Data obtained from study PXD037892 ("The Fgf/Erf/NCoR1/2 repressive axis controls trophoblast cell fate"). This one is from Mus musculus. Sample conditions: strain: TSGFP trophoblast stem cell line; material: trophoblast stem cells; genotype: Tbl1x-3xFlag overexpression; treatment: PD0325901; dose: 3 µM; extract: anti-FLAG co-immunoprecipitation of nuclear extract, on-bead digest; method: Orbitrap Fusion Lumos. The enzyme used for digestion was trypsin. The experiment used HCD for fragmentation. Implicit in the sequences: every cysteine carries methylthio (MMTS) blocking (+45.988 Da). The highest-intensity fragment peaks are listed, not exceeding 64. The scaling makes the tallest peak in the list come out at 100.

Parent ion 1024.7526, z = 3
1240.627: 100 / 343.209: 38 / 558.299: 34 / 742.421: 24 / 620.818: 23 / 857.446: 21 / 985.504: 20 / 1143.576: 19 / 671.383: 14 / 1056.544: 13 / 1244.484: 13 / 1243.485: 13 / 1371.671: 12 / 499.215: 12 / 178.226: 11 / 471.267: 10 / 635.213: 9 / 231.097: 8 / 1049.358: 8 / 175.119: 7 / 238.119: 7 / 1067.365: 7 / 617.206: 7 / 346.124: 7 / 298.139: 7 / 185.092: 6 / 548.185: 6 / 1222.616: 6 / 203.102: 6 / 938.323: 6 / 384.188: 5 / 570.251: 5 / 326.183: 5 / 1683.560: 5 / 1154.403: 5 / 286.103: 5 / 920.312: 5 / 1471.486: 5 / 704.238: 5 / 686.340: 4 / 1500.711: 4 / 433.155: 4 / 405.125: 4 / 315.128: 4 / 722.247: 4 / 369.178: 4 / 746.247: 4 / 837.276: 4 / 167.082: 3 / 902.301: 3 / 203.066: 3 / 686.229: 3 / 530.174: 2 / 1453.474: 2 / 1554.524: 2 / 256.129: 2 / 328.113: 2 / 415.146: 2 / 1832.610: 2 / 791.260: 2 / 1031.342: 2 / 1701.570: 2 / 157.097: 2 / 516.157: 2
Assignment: TEDSDSSSEESDSDTEMPSAQDAISQPAR
Reliability: secure
Modified residues: none
Calculated mass: 3071.2269 Da
Error: +2.9 ppm
Explained intensity: 88%
Bonds covered: 23 of 28
Organism: Mus musculus
Neutral mass: 3071.236 Da
Fragment assignments: 1240.627 y12, 343.209 y3, 558.299 y5, 742.421 y7, 620.818 y12²⁺, 857.446 y8, 985.504 y9, 1143.576 y11, 671.383 y6, 1056.544 y10, 1371.671 y13, 499.215 PSAQD internal, 471.267 y4, 635.213 b6, 231.097 b2, 1049.358 b10-H2O, 175.119 y1, 238.119 PSA-H2O internal, 1067.365 b10, 617.206 b6-H2O, 346.124 b3, 185.092 PS internal, 548.185 b5, 1222.616 y12-H2O, 203.102 a2, 938.323 b9, 384.188 PSAQ internal, 570.251 PSAQDA internal, 326.183 y3-NH3, 1683.560 b16-H2O, 1154.403 b11, 920.312 b9-H2O, 1471.486 b14, 704.238 b7-H2O, 686.340 y13²⁺, 1500.711 y14, 433.155 b4, 405.125 DSDS internal, 315.128 AQD internal, 722.247 b7, 167.082 PS-H2O internal, 203.066 DS internal, 530.174 b5-H2O, 1453.474 b14-H2O, 1554.524 b15-H2O, 256.129 PSA internal, 328.113 b3-H2O, 415.146 b4-H2O, 1832.610 b17, 1701.570 b16, 157.097 PS-CO internal